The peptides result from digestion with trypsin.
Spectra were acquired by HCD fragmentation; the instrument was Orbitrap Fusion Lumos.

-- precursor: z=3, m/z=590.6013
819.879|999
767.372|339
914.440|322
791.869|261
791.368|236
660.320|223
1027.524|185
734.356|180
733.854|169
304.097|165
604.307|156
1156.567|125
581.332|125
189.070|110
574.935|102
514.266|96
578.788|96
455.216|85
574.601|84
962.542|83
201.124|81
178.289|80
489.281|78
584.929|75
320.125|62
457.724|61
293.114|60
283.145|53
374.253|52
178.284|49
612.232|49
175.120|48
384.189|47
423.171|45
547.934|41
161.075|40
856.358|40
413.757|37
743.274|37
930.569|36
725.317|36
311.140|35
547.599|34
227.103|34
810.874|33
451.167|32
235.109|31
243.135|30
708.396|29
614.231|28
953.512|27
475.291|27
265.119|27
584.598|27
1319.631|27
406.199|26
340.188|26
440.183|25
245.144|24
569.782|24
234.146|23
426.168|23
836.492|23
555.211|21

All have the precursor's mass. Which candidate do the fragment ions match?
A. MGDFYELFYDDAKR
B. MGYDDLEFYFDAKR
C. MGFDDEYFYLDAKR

Option: A; peptide: MGDFYELFYDDAKR. The b and y ion matches total 24 for A, 7 for B and 10 for C.

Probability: 99%
Matched peaks:
161.08  a(2)
175.12  y(1)
189.07  b(2)
243.14  int. EL
245.14  y(4)^2
265.12  int. YE-CO
283.15  int. FY-CO
293.11  int. YE
304.10  b(3)
311.14  int. FY
320.13  int. GDF
374.25  y(3)
384.19  y(6)^2
406.20  int. YEL
423.17  a(4)
426.17  int. DFY
440.18  int. FYE
451.17  b(4)
457.72  y(7)^2
489.28  y(4)
514.27  y(8)^2
555.21  int. DFYE
569.78  y(9)-H2O^2
578.79  y(9)^2
584.60  parent-H2O^3
584.93  parent-NH3^3
604.31  y(5)
614.23  b(5)
660.32  y(10)^2
733.85  y(11)^2
734.36  y(11)^2 isotope
743.27  b(6)
767.37  y(6)
791.37  y(12)^2
791.87  y(12)^2 isotope
810.87  y(13)-H2O^2
819.88  y(13)^2
856.36  b(7)
914.44  y(7)
1027.52  y(8)
1156.57  y(9)
1319.63  y(10)